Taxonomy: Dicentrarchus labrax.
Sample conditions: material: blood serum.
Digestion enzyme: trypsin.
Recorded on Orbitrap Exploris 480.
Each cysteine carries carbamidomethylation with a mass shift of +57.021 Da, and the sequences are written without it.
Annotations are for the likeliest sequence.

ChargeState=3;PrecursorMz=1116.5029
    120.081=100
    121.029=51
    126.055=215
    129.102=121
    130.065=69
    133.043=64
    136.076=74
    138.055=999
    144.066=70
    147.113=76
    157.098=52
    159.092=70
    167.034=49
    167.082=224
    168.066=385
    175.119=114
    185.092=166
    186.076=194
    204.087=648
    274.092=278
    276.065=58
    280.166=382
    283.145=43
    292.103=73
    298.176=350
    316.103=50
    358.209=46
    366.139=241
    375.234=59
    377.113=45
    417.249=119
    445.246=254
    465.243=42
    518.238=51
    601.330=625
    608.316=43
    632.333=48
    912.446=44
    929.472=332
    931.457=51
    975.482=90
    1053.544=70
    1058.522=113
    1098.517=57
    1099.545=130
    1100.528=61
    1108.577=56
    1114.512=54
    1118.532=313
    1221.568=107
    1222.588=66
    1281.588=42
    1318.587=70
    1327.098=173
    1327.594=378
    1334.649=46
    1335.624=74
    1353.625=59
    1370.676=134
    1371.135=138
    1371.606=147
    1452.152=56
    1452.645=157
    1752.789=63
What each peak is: 147.113 = y1, 632.333 = y5, 929.472 = y8, 465.243 = y8 2+, 1058.522 = y9, 1221.568 = y10, 1334.649 = y11, 1752.789 = y14, 1327.098 = y23 2+, 1452.152 = y25 2+, 185.092 = b2, 298.176 = b3, 445.246 = b4, 608.316 = b5, 129.102 = y1-H2O, 130.065 = y2-NH3 2+, 912.446 = y8-NH3, 1318.587 = y23-NH3 2+, 167.082 = b2-H2O, 280.166 = b3-H2O, 157.098 = a2, 417.249 = a4, 120.081 = imm F, 133.043 = imm C(cam), 136.076 = imm Y, 1327.594 = y23 2+ iso1, 1452.645 = y25 2+ iso1
Best candidate: (+26)-ASLFYSPTNDADTSVECEIYEPEAAEREK
Reliability: 40%